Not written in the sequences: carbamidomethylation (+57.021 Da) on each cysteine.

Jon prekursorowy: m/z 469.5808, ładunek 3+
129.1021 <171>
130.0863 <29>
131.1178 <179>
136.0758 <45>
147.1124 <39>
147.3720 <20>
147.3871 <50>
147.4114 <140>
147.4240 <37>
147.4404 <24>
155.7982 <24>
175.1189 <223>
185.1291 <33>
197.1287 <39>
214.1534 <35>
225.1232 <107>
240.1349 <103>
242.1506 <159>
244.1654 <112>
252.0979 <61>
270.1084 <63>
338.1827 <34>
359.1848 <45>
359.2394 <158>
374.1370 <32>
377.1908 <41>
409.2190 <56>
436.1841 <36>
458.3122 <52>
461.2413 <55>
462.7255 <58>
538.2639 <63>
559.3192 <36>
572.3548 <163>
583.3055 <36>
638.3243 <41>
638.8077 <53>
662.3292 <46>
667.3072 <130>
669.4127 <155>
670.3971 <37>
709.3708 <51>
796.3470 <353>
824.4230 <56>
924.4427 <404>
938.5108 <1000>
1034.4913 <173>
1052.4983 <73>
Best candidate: LQIQKEEEAYR
Estimated confidence: firm
Molecular formula: C61H99N17O21 | Error: +0.3 ppm | Cleavages seen: 9 of 10 | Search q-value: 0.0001 | Protein: Ras-related protein Rab-24-like (LOC113508897, A0A7E5X5I9) | Residues: 185-195 | Protein's organism: Trichoplusia ni | Order taken from the database: L1-Q2
Assignments: immonium Y at 136.0758 | y1 at 175.1189 | a2 at 214.1534 | b2-NH3 at 225.1232 | b2 at 242.1506 | y2 at 338.1827 | y3 at 409.2190 | y7²⁺ at 462.7255 | y4 at 538.2639 | y10-H2O²⁺ at 638.3243 | y10-NH3²⁺ at 638.8077 | y5 at 667.3072 | y6 at 796.3470 | y7 at 924.4427 | y8-H2O at 1034.4913 | y8 at 1052.4983

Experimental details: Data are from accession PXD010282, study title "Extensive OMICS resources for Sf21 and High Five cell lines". The study covers Spodoptera frugiperda and Trichoplusia ni. The sample: strain: High Five; material: cells; extract: tryptic peptides, high pH reversed-phase prefractionated; method: MaxQuant Andromeda peak list, HCD FTMS. The digest was prepared with trypsin. Where isotope peaks gave a fragment's charge, it was converted to its singly charged m/z.